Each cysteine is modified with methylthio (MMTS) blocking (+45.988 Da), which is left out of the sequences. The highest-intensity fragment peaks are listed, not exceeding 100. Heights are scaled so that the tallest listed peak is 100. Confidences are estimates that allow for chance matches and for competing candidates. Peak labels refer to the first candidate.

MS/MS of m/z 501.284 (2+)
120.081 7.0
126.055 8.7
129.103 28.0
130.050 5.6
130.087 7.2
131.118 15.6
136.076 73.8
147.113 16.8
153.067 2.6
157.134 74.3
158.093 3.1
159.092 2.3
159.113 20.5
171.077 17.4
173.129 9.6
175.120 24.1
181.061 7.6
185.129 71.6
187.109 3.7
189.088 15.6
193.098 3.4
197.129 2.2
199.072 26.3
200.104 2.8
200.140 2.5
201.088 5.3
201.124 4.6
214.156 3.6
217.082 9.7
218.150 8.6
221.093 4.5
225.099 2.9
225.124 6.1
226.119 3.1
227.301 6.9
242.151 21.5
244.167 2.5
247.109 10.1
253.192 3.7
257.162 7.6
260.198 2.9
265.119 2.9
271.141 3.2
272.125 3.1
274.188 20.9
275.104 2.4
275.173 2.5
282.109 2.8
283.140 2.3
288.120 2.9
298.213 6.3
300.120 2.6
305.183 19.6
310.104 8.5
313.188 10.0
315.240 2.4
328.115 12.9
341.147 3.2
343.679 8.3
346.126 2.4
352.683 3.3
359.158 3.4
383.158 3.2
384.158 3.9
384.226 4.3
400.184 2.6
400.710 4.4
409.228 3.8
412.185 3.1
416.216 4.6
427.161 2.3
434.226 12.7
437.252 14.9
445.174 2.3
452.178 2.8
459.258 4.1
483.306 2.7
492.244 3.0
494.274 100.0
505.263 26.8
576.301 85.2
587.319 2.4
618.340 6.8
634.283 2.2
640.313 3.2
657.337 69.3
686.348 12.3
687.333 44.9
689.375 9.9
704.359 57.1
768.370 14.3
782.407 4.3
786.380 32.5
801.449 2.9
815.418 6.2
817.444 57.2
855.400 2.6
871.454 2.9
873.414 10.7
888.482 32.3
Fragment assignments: 147.113 is y1 +K; 218.150 is y2 +A; 305.183 is y3 +S; 434.226 is y4 +E; 505.263 is y5 +A; 576.301 is y6 +A; 704.359 is y7 +Q; 352.683 is y7(2+); 817.444 is y8 +L; 409.228 is y8(2+); 888.482 is y9 +A; 185.129 is b2 +LA; 298.213 is b3 +L; 129.103 is y1-18; 130.087 is y1-17; 200.140 is y2-18; 201.124 is y2-17; 416.216 is y4-18; 686.348 is y7-18; 687.333 is y7-17; 343.679 is y7-18(2+); 400.710 is y8-17(2+); 871.454 is y9-17; 157.134 is a2; 189.088 is int. ES-28; 199.072 is int. ES-18; 200.104 is int. QA; 201.088 is int. AE; 214.156 is int. LQ-28; 217.082 is int. ES; 242.151 is int. LQ; 271.141 is int. QAA; 272.125 is int. AAE; 288.120 is int. AES; 313.188 is int. ALQ; 359.158 is int. AAES; 384.226 is int. ALQA; 400.184 is int. QAAE
Peptide: LALQAAESAK
Probability correct: 99%
PTMs: none | Elemental formula: C43H76N12O15

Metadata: Species sampled: Arabidopsis thaliana. Recorded for this sample: strain: Col-0; material: seedlings, 7-day-old; extract: streptavidin pull-down of biotinylated proteins, on-bead trypsin digest. Cleavage enzyme: trypsin. Instrument: Orbitrap Exploris 480 (fragmentation by HCD).